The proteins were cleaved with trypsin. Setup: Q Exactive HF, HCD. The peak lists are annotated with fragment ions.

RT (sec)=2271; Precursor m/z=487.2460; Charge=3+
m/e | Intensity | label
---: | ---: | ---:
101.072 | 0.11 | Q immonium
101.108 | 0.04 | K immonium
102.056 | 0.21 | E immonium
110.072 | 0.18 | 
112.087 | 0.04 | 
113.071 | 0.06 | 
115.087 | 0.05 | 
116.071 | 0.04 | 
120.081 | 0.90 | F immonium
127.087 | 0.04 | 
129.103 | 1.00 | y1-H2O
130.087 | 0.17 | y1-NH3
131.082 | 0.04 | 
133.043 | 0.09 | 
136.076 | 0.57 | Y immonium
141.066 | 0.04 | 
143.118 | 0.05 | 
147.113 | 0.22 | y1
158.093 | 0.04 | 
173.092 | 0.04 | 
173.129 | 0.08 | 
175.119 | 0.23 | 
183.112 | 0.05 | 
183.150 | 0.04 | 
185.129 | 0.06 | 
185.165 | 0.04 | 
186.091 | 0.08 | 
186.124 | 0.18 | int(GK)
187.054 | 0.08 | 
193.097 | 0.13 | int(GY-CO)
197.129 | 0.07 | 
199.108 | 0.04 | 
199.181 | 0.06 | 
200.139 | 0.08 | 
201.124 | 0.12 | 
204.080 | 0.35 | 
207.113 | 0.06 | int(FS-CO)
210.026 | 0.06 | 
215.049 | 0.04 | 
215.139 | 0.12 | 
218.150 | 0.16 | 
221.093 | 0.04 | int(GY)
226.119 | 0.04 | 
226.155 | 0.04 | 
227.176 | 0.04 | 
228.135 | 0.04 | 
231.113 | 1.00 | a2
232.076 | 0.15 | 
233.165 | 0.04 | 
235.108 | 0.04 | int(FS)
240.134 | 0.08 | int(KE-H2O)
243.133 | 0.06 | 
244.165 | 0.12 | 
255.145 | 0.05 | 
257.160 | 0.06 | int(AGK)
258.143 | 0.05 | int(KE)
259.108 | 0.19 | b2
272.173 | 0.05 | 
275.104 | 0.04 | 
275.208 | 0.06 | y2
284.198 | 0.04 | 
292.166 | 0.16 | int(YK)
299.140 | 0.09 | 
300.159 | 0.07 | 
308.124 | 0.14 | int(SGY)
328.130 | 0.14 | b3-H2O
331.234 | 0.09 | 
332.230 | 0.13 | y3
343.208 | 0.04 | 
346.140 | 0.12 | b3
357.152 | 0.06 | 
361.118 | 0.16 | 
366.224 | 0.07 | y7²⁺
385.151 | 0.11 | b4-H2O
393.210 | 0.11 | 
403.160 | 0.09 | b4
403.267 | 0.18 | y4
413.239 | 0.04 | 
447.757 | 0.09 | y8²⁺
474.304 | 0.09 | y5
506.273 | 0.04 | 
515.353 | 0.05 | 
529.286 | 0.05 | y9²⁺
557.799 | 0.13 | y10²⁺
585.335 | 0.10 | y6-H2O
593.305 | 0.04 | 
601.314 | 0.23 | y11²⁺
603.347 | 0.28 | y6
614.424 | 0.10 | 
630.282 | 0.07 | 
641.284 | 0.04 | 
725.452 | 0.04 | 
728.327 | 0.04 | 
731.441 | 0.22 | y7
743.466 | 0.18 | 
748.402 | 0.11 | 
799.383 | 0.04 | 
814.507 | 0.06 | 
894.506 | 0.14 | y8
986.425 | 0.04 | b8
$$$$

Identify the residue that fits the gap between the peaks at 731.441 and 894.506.
A residue mass of 163.063, that of tyrosine (Y), matches the observed gap of 163.065.

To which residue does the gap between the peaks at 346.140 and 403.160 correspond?
The separation is 57.020, consistent with glycine (G) at residue mass 57.021.

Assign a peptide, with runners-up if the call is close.
(pyro)-QFSGYYKEAAGKK
Certainty: 99%

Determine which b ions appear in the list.
b2, b3, b4 and b8.

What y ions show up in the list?
y1, y2, y3, y4, y5, y6, y7, y8, y9, y10 and y11.

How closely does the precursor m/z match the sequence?
Against the calculated m/z of 487.2454, the error is +1.3 ppm.

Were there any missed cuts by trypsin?
2 missed, following K7 and K12.